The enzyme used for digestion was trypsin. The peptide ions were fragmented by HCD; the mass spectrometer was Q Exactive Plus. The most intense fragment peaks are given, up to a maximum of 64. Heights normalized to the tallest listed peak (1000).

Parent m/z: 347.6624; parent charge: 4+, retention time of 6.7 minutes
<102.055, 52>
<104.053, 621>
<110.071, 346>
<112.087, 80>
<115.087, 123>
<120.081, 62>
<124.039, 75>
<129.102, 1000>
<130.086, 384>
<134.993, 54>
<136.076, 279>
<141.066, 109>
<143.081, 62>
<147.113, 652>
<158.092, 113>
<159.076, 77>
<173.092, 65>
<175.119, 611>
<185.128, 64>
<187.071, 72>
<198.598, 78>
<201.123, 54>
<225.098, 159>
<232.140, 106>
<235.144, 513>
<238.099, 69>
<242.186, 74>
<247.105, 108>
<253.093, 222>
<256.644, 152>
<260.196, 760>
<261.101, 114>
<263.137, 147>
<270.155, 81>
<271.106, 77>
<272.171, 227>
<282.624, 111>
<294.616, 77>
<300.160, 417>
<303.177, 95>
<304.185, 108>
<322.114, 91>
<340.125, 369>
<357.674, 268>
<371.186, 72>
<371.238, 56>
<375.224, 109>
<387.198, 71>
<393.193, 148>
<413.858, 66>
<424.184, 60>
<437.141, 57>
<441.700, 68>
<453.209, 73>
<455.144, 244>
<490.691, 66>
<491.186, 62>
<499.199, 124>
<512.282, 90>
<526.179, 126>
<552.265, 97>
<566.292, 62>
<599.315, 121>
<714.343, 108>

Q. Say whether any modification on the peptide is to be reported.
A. Negative.

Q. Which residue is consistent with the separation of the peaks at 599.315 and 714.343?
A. The step is 115.028; aspartate (D) has residue mass 115.027 and matches it.

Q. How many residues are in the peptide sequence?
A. It contains 12 residues.

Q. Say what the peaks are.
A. 147.11 is y1, 260.20 is y2, 375.22 is y3, 512.28 is y4, 256.64 is y4²⁺, 599.32 is y5, 300.16 is y5²⁺, 714.34 is y6, 357.67 is y6²⁺, 393.19 is y7²⁺, 129.10 is y1-H2O, 130.09 is y1-NH3, 242.19 is y2-H2O, 441.70 is y8-NH3²⁺, 322.11 is int DSH-H2O, 340.13 is int DSH, 453.21 is int SHDI, 104.05 is imm M, 110.07 is imm H

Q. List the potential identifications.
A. MKDNNADSHDIK
How sure: secure, 99%
Other possibilities: none close

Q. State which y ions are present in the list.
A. y1, y2, y3, y4, y5, y6 and y7.

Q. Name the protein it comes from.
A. Tubulin-specific chaperone A (AXG93_2982s1120, A0A176VYZ6), residues 40 to 51.

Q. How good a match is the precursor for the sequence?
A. Calculated m/z: 347.6622; error: +0.5 ppm.